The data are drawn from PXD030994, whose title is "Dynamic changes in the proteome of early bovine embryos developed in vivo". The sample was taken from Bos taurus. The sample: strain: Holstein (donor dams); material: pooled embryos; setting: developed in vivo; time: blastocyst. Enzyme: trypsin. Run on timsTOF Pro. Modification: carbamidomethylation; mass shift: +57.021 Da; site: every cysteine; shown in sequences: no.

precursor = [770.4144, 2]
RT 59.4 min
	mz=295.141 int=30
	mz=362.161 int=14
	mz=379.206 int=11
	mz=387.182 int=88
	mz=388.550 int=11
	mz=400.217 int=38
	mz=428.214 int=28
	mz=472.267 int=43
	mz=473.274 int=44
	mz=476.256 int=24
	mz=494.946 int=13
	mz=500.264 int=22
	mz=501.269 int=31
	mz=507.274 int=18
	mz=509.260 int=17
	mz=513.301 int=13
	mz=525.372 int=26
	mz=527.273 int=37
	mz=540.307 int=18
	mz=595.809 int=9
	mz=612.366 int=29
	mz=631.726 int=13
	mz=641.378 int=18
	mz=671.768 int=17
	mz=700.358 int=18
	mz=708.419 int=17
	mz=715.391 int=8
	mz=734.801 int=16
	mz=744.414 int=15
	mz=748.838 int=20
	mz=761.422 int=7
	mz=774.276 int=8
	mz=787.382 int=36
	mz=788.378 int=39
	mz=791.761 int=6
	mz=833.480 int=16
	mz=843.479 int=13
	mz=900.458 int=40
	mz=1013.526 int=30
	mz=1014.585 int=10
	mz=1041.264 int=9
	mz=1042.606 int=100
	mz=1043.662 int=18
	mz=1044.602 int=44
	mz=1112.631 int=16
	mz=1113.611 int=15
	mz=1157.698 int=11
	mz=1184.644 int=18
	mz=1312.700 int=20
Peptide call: AGVEAVLLSSHPGFR
Confidence: very strong, 99%
Modifications: none
Calculated monoisotopic mass: 1538.8205 Da
Error: -4.1 ppm
Matched intensity: 27%
Bonds covered: 8 of 14
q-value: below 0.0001
Protein: GDP-D-glucose phosphorylase 1 (GDPGP1, Q5E9T1)
Species: Bos taurus
Matched peaks:
	mz=295.141 int=30 <n/a>
	mz=362.161 int=14 <n/a>
	mz=379.206 int=11 <y3>
	mz=387.182 int=88 <n/a>
	mz=388.550 int=11 <n/a>
	mz=400.217 int=38 <a5>
	mz=428.214 int=28 <b5>
	mz=472.267 int=43 <n/a>
	mz=473.274 int=44 <n/a>
	mz=476.256 int=24 <y4>
	mz=494.946 int=13 <n/a>
	mz=500.264 int=22 <n/a>
	mz=501.269 int=31 <n/a>
	mz=507.274 int=18 <y9^2+>
	mz=509.260 int=17 <b6-18>
	mz=513.301 int=13 <n/a>
	mz=525.372 int=26 <n/a>
	mz=527.273 int=37 <b6>
	mz=540.307 int=18 <n/a>
	mz=595.809 int=9 <n/a>
	mz=612.366 int=29 <n/a>
	mz=631.726 int=13 <n/a>
	mz=641.378 int=18 <n/a>
	mz=671.768 int=17 <n/a>
	mz=700.358 int=18 <y6>
	mz=708.419 int=17 <n/a>
	mz=715.391 int=8 <n/a>
	mz=734.801 int=16 <n/a>
	mz=744.414 int=15 <n/a>
	mz=748.838 int=20 <n/a>
	mz=761.422 int=7 <precursor-18^2+>
	mz=774.276 int=8 <n/a>
	mz=787.382 int=36 <y7>
	mz=788.378 int=39 <n/a>
	mz=791.761 int=6 <n/a>
	mz=833.480 int=16 <n/a>
	mz=843.479 int=13 <n/a>
	mz=900.458 int=40 <y8>
	mz=1013.526 int=30 <n/a>
	mz=1014.585 int=10 <n/a>
	mz=1041.264 int=9 <n/a>
	mz=1042.606 int=100 <n/a>
	mz=1043.662 int=18 <n/a>
	mz=1044.602 int=44 <n/a>
	mz=1112.631 int=16 <y10>
	mz=1113.611 int=15 <n/a>
	mz=1157.698 int=11 <n/a>
	mz=1184.644 int=18 <n/a>
	mz=1312.700 int=20 <y12>